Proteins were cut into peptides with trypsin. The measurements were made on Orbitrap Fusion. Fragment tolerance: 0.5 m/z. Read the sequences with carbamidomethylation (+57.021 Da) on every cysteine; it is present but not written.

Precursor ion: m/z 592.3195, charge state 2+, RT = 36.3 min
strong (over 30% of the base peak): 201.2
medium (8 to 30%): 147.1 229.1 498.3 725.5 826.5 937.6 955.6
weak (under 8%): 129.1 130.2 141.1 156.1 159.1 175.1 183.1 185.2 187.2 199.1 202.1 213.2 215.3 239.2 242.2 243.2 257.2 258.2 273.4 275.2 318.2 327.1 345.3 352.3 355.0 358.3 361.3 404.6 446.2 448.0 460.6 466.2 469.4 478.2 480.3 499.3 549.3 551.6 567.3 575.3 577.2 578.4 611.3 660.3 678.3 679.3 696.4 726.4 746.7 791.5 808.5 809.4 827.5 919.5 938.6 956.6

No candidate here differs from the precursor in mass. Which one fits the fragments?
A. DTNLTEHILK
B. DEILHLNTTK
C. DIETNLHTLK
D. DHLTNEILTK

Answer: C (DIETNLHTLK).

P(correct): 99%
Identified fragments: y1-H2O = 129.1, y1 = 147.1, a2 = 201.2, b2 = 229.1, y2-H2O = 242.2, y2-NH3 = 243.2, b3 = 358.3, y3 = 361.3, y4-H2O = 480.3, y4 = 498.3, y4 iso1 = 499.3, y5 = 611.3, y6 = 725.5, y6 iso1 = 726.4, y7-H2O = 808.5, y7 = 826.5, y7 iso1 = 827.5, y8-H2O = 937.6, y8 = 955.6, y8 iso1 = 956.6